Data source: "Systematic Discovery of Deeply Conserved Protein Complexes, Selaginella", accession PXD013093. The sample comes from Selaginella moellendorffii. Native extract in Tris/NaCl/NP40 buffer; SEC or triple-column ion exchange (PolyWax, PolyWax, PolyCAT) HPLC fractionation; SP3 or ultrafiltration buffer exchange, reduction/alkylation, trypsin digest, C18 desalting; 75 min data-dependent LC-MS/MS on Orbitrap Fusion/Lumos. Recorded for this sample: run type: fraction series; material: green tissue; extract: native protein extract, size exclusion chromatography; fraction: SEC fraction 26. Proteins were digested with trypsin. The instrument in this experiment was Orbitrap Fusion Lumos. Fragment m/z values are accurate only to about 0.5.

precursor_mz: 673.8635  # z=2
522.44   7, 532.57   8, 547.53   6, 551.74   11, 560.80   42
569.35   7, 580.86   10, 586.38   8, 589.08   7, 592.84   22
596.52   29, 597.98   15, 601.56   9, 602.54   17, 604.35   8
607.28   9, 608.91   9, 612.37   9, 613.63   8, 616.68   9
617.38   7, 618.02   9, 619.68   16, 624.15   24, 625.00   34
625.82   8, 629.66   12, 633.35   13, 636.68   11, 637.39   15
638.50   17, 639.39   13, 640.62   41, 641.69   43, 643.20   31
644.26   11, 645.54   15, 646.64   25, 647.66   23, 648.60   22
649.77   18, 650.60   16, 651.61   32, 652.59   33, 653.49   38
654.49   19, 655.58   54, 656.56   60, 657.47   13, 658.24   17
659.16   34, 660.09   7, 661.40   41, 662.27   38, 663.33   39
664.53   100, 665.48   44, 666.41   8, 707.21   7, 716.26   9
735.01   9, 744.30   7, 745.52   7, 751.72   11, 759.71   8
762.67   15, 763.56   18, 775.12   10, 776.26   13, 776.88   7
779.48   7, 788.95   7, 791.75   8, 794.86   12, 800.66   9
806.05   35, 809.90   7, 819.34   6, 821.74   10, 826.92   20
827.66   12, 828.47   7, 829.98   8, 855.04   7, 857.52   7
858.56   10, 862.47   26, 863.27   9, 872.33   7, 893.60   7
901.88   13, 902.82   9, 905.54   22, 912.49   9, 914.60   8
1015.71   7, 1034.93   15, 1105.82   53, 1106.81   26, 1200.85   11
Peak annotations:
y(5) 560.80
y(8) 905.54
y(10) 1105.82
y(10) iso1 1106.81
b(11) 1200.85
Suggested sequence: LKAEEESNVSIK
Certainty: 98%
Next best: nothing close
Modified residues: none
Calculated mass: 1345.7089 Da
Explained intensity: 9%
Backbone bonds with an ion: 4 of 11